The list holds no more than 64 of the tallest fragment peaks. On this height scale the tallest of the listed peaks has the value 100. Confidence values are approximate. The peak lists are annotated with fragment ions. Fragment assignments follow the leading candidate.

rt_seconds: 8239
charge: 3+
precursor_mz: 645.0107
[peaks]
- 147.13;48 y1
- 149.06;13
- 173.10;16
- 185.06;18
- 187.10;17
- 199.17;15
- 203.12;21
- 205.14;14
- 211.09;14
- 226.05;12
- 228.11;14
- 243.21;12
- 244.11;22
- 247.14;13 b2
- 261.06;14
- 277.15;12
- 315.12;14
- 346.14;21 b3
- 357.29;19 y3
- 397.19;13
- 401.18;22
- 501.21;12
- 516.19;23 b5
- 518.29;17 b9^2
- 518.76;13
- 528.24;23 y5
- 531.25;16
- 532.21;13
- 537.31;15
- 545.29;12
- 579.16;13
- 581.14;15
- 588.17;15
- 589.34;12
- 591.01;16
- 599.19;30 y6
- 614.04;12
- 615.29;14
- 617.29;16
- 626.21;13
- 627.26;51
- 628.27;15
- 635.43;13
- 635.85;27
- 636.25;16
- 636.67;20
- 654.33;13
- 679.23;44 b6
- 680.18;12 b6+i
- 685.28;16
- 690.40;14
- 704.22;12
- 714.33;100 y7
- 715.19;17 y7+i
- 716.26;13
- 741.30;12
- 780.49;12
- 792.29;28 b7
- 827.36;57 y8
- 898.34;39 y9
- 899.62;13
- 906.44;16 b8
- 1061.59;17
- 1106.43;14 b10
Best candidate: M(ox)VVLGYINEAIDAGNPLK (prob. 99%)
Elemental formula: C86H141N21O27S
Matched intensity: 42%
Bonds covered: 13 of 17
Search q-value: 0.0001
Protein's organism: Mus musculus
Neutral mass: 1932.010 Da
Stretches of unproven order: M1-V2, L4-G5, G14-N15, P16-L17

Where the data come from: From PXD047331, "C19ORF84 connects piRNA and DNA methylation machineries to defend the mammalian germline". Species: Mus musculus. Proteolysis was carried out with trypsin. The mass spectrometer used was Orbitrap Fusion Lumos, with HCD as the fragmentation method. Fragment tolerance: 0.5 m/z.